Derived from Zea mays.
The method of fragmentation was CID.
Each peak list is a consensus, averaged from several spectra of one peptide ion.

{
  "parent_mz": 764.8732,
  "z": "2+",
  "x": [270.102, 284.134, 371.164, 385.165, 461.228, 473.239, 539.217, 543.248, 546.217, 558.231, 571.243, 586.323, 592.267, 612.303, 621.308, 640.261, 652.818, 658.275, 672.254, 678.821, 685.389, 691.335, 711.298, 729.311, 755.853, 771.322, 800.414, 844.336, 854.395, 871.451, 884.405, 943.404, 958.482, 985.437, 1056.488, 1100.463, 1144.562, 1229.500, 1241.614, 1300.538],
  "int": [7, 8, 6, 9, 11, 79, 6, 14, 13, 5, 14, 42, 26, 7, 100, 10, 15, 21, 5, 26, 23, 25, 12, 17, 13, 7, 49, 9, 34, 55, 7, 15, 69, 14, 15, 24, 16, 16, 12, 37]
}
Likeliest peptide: ATDPWSADVLPNSR
ID confidence: 99%
Molecular formula: C66H101N19O23
Calculated monoisotopic mass: 1527.7318 Da
Share of listed intensity explained: 72%
Bond coverage: 9 of 13
Residues whose order the peaks leave open: A1-T2, P11-R14
Ions assigned:
- y4, 473.239
- y5, 586.323
- y6, 685.389
- y7, 800.414
- y8, 871.451
- y9, 958.482
- y10, 1144.562
- y11, 1241.614
- y11^2, 621.308
- y12^2, 678.821
- b4, 385.165
- b5, 571.243
- b6, 658.275
- b7, 729.311
- b8, 844.336
- b9, 943.404
- b10, 1056.488
- y11-18^2, 612.303
- b3-18, 270.102
- b6-18, 640.261
- b7-18, 711.298
- a5, 543.248
- prec-18^2, 755.853
- internal-PW, 284.134
- internal-PWS, 371.164